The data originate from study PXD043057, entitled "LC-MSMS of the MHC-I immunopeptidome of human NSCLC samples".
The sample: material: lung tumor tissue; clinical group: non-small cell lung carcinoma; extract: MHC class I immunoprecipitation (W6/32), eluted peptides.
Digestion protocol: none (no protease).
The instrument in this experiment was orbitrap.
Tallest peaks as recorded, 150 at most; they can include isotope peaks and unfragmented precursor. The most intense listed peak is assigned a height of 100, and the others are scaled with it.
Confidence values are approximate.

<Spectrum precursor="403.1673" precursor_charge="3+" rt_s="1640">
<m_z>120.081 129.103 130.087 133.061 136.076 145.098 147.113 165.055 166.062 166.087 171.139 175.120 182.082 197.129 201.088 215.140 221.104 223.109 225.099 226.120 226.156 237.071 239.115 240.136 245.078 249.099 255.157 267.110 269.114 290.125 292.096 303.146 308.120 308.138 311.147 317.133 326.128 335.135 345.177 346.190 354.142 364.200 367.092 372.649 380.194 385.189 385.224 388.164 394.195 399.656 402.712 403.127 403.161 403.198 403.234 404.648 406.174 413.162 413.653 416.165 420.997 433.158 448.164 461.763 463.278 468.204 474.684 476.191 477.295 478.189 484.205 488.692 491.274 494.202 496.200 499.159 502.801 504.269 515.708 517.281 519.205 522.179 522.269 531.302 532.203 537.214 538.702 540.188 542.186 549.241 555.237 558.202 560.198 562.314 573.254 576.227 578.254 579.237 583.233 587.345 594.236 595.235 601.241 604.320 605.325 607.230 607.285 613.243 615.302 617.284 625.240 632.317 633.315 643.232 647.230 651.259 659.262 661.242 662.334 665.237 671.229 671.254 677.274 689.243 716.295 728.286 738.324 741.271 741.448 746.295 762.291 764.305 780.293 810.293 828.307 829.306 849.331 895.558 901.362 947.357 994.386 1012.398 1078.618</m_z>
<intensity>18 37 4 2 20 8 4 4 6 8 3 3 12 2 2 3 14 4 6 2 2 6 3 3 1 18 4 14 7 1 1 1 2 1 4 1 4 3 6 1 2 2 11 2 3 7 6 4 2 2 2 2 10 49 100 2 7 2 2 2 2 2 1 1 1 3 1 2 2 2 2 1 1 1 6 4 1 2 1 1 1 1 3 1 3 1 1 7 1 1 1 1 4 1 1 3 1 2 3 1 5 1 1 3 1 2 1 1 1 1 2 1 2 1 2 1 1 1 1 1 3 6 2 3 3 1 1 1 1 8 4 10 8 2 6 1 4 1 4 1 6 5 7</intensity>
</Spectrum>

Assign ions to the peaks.
136.076,imm. Y
182.082,y(1)
764.305,y(7)-64
269.114,y(2)
406.174,y(3)
828.307,y(7)
594.236,y(5)
388.164,y(3)-18
901.362,y(8)-64
215.140,a(2)
380.194,b(3)
576.227,y(5)-18
677.274,y(6)-64
810.293,y(7)-18
947.357,y(8)-18
741.271,y(6)
738.324,b(7)-64
538.702,y(9)-18^2
607.285,b(6)-64
537.214,y(4)
519.205,y(4)-18
595.235,y(5) M+1
829.306,y(7) M+1

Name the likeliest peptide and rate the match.
LEHSM[Oxidation]GMHSY (99%)

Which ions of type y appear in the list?
y1, y2, y3, y4, y5, y6 and y7.

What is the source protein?
Cathepsin S (CTSS, P25774), residues 64 to 73.

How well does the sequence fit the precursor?
The calculated m/z comes out at 403.1672, for an error of +0.2 ppm.